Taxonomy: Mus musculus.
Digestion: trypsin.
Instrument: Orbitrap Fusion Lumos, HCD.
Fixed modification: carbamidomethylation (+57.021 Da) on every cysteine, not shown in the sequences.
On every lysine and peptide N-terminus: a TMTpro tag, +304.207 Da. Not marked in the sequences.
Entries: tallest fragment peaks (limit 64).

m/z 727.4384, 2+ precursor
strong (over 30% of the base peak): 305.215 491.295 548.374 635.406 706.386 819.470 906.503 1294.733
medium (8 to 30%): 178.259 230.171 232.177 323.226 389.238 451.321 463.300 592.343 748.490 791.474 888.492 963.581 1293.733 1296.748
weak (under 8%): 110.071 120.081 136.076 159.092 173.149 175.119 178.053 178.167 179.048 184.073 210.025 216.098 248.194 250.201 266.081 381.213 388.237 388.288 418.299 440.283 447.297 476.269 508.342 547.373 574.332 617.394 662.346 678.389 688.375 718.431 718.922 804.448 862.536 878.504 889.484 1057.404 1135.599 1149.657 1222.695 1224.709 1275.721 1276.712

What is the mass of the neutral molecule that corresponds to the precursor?
(m/z − 1.00728) × 2 = 1452.862 Da.

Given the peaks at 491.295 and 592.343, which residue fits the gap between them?
The peaks are 101.048 apart, matching threonine (T) with residue mass 101.048.

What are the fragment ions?
y1 +K at 451.321; y2 +P at 548.374; y3 +S at 635.406; y4 +L at 748.490; y5 +N at 862.536; y6 +T at 963.581; b1 +W at 491.295; b2 +T at 592.343; b3 +N at 706.386; b4 +L at 819.470; b5 +S at 906.503; y3-H2O at 617.394; b2-H2O at 574.332; b3-H2O at 688.375; b5-H2O at 888.492; b5-NH3 at 889.484; a1 at 463.300; a3 at 678.389; a4 at 791.474; a5 at 878.504; p-H2O++ at 718.431; p-NH3++ at 718.922; int(TN) at 216.098; immonium W at 159.092; tag ion at 305.215

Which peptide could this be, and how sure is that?
- WTNLSPK (prob. 0.99)

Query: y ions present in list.
y1, y2, y3, y4, y5 and y6.